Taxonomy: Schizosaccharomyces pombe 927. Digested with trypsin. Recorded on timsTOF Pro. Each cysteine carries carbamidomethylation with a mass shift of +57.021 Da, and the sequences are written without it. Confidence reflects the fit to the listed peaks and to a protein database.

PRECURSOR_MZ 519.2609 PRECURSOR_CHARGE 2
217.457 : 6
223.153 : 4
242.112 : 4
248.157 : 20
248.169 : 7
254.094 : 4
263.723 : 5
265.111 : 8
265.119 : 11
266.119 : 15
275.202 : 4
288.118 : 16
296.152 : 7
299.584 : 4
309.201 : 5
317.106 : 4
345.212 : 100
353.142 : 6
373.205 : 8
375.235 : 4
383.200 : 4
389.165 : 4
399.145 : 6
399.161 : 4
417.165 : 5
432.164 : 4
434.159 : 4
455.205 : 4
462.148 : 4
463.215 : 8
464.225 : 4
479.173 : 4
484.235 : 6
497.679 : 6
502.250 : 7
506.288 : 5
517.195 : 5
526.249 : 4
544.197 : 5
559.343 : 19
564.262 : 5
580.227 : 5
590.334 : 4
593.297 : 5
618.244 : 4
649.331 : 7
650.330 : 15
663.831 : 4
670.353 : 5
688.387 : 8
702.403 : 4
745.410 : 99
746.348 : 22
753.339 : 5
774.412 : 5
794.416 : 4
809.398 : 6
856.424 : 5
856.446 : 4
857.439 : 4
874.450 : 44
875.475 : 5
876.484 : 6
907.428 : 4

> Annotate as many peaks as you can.
y2: 248.157
a2: 265.119
internal-GET: 288.118
y3: 345.212
y7++: 373.205
b4: 479.173
y5: 559.343
b5: 580.227
y6: 688.387
y7: 745.410
y8-H2O: 856.446
y8-NH3: 857.439
y8: 874.450

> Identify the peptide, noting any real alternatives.
YEGETIPTK
Match confidence: 0.99

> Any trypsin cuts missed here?
None were missed.